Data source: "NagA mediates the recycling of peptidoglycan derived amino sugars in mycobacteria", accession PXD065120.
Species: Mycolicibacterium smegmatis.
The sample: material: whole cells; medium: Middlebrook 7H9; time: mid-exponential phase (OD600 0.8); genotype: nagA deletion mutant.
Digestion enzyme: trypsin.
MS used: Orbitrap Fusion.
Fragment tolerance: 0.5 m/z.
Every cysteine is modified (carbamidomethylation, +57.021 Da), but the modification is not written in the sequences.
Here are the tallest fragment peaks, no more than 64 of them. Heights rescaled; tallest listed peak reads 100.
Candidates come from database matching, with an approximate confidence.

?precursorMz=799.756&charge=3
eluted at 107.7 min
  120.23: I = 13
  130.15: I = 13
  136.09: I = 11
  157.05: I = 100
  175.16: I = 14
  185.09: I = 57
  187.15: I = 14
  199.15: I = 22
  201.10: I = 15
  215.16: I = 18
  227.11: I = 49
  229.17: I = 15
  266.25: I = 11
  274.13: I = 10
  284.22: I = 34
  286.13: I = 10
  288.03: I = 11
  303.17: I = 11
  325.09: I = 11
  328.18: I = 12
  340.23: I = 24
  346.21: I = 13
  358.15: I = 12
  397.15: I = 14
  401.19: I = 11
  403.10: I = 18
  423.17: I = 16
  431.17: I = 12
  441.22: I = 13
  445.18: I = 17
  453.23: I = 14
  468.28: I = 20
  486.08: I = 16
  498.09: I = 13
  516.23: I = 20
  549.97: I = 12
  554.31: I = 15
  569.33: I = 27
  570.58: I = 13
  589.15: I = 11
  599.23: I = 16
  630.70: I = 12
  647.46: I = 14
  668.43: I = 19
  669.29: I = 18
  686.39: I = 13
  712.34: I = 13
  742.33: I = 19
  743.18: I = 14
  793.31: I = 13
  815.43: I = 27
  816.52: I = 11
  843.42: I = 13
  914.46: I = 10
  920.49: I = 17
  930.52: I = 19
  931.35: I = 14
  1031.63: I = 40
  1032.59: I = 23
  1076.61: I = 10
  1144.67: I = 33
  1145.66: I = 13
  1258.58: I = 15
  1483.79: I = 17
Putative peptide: AIIGDDDLTPEILTDFVTALHK (confidence 0.99)
PTMs: none
Elemental formula: C108H173N25O36
Monoisotopic mass: 2396.2475 Da
Matched intensity: 45%
Bond coverage: 11 of 21
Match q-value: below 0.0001
Protein: ATPase (MSMEG_3596, A0QYB1)
Annotated peaks: a2 = 157.05, b2 = 185.09, y9 = 1031.63, y2 = 284.22, y10 = 1144.67, y5 = 569.33, y7 = 815.43, y9 13C = 1032.59, y3 2+ = 199.15, y4 = 468.28, y6 = 668.43, y13 2+ = 742.33, y8 = 930.52, y13 = 1483.79, y8 13C = 931.35, y3 = 397.15, y10 13C = 1145.66, immonium F = 120.23, y7 13C = 816.52, b9 = 914.46